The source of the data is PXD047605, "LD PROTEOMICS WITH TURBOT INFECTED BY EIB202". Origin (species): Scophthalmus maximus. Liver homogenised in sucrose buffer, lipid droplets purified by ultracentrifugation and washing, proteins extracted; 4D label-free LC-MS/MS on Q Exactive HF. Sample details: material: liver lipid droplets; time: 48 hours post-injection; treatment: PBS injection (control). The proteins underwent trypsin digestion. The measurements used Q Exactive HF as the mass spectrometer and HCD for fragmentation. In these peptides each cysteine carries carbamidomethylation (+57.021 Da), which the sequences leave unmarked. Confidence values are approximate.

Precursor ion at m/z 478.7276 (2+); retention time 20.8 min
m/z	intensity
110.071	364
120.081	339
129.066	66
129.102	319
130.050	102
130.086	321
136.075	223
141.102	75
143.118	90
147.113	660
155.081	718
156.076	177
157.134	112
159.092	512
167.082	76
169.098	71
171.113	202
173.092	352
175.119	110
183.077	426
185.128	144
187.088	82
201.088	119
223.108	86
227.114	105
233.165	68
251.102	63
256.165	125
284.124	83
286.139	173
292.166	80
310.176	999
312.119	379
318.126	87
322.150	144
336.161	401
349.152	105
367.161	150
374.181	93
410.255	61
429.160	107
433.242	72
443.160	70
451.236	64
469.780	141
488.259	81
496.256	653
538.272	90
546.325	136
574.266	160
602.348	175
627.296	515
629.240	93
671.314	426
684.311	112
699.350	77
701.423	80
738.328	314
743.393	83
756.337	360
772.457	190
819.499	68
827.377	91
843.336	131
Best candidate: LGDPAEFAH (near certain)
Modifications: none
Elemental formula: C43H61N11O14
Intensity explained: 19%
Cleavages seen: 6 of 8
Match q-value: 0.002
Neutral mass: 955.441 Da
Peptide ends: one end was not made by the enzyme
Order not shown by the fragments: L1-G2, A5-E6
Labelled peaks: 156.076 [y1 +H]; 227.114 [y2 +A]; 374.181 [y3 +F]; 574.266 [y5 +AE]; 671.314 [y6 +P]; 336.161 [y6²⁺]; 171.113 [b2 +LG]; 286.139 [b3 +D]; 143.118 [a2]; 110.071 [Imm-H]; 120.081 [Imm-F]